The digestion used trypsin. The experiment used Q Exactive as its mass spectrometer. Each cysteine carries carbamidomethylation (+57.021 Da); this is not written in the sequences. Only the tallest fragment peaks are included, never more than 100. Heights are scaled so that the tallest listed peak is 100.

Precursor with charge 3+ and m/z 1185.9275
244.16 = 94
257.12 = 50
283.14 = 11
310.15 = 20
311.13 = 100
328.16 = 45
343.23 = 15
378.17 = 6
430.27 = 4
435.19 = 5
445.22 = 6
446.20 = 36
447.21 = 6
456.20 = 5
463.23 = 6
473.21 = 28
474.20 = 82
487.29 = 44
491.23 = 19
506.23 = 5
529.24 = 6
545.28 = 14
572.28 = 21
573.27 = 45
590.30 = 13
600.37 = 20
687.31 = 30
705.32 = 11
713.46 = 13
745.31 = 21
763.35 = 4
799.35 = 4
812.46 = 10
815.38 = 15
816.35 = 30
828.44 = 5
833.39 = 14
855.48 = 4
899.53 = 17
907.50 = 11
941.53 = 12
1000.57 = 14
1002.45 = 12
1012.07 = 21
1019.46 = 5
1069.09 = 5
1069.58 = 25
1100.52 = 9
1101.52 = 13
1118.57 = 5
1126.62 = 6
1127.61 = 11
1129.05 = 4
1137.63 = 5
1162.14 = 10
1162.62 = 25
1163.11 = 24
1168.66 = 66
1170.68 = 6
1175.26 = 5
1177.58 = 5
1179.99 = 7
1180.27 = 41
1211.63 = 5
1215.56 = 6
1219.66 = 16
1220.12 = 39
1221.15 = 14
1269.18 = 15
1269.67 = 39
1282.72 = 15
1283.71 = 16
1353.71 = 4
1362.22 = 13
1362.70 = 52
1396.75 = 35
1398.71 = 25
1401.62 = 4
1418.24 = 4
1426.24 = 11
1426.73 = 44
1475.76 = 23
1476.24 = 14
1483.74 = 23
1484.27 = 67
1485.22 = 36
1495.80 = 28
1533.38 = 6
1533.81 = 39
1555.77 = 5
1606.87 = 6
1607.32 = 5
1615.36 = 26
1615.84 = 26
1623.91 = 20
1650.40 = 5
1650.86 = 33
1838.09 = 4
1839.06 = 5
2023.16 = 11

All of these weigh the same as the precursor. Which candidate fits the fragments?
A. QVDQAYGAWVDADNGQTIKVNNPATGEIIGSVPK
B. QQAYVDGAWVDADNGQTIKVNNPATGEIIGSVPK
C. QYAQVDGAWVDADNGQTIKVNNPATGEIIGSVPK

B, namely QQAYVDGAWVDADNGQTIKVNNPATGEIIGSVPK. The number of matched b and y ions is 25 for A, 29 for B and 27 for C.

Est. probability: 99%
Assignments: b3-NH3 (311.13), y2 (244.16), b4-NH3 (474.20), y12 (1168.66), b2 (257.12), b3 (328.16), b5-NH3 (573.27), y5 (487.29), p-NH3 3+ (1180.27), y14 (1396.75), b6-H2O (687.31), b8-NH3 (816.35), y15 (1495.80), b4-H2O (473.21), y29 2+ (1483.74), b7-NH3 (745.31), y20 2+ (1012.07), b5-H2O (572.28), b3-H2O (310.15), y6 (600.37), y16 (1623.91), b4 (491.23), y9 (899.53), y24 2+ (1219.66), y13 iso1 (1283.71), y3 (343.23), y25 2+ (1269.18), y13 (1282.72), b8-H2O (815.38), b8 (833.39), y10 (1000.57), b10-NH3 (1101.52), b5 (590.30), y26 2+ (1362.22), y7 (713.46), b9-NH3 (1002.45), b6 (705.32), NPA internal (283.14), y28 2+ (1426.24), y20 (2023.16), y16 2+ (812.46), y23 2+ (1162.14), b10-H2O (1100.52), y22 2+ (1126.62), a4 (463.23), b11-H2O (1215.56), YVD internal (378.17), y16-NH3 (1606.87), YVDG internal (435.19), y21 2+ (1069.09), b9 (1019.46), y26-NH3 2+ (1353.71), b13-H2O (1401.62), b21-NH3 2+ (1129.05), y4 (430.27)